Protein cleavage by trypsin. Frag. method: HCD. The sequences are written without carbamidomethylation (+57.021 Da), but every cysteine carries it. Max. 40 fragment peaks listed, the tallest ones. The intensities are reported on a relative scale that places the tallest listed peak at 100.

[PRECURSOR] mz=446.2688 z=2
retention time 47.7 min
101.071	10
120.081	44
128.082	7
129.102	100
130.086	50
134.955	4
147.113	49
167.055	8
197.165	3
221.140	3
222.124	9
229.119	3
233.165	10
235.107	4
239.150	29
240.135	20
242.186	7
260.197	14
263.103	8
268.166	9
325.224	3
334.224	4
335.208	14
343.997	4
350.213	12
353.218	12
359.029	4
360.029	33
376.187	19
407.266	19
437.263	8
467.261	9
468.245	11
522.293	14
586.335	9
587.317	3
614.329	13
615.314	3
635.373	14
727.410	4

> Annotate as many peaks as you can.
y1-H2O 129.102, y1-NH3 130.086, y1 147.113, imm. F 120.081, b2-H2O 239.150, b2-NH3 240.135, int. LDF 376.187, y3 407.266, y5 635.373, y4 522.293, y2 260.197, b5-H2O 614.329, b3-NH3 353.218, b4-NH3 468.245, a1 101.071, b4-H2O 467.261, p-H2O²⁺ 437.263, int. DF 263.103, y2-H2O 242.186, int. DF-CO 235.107, b6-H2O 727.410, int. LD 229.119, b5-NH3 615.314

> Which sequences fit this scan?
QKLDFLK
Est. probability: 99%

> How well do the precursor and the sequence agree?
Against the calculated m/z of 446.2686, the error is +0.6 ppm.

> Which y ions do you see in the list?
y1, y2, y3, y4 and y5.